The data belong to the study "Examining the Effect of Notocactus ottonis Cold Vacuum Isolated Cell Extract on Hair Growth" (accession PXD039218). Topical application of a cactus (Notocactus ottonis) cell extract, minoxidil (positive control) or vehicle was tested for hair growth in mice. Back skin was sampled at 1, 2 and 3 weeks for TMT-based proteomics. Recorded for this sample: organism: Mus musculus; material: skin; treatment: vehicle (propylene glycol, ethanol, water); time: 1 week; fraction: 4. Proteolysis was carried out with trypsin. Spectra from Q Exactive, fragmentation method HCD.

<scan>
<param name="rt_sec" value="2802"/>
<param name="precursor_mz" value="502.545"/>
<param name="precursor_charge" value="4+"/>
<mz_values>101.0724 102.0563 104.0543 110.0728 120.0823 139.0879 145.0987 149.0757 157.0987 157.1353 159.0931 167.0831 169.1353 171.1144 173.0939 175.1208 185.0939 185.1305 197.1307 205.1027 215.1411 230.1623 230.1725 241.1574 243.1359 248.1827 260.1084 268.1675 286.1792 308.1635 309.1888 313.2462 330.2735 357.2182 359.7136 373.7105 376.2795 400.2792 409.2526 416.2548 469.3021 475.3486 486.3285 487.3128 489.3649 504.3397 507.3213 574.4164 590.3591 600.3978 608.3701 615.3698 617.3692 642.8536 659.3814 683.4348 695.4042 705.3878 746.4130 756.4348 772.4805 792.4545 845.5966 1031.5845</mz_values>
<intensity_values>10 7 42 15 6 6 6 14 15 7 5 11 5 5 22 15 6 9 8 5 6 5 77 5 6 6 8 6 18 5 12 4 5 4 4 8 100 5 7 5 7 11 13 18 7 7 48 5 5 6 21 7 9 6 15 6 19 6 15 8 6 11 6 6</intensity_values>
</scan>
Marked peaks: y1 (376.2795), y2 (507.3213), y3 (608.3701), y4 (695.4042), y5 (792.4545), b2 (260.1084), b3 (617.3692), b3^2 (309.1888), b4 (746.4130), b4^2 (373.7105), b7 (1031.5845), y3-H2O (590.3591), int(ITA-H2O) (268.1675), int(ITA) (286.1792), int(TALA) (357.2182), int(K[TMT6plex]EI) (600.3978), int(QK[TMT6plex]E) (615.3698), immonium Q (101.0724), immonium E (102.0563), immonium M (104.0543), intact tag (230.1725)
ID: MQK[TMT6plex]EITALAPSTMK[TMT6plex], 99%
Calculated monoisotopic mass: 2006.1310 Da
Cleavages seen: 9 of 13
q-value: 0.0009
Measured neutral mass: 2006.151 Da
Order taken from the database: M1-Q2, I5-A7, L8-A9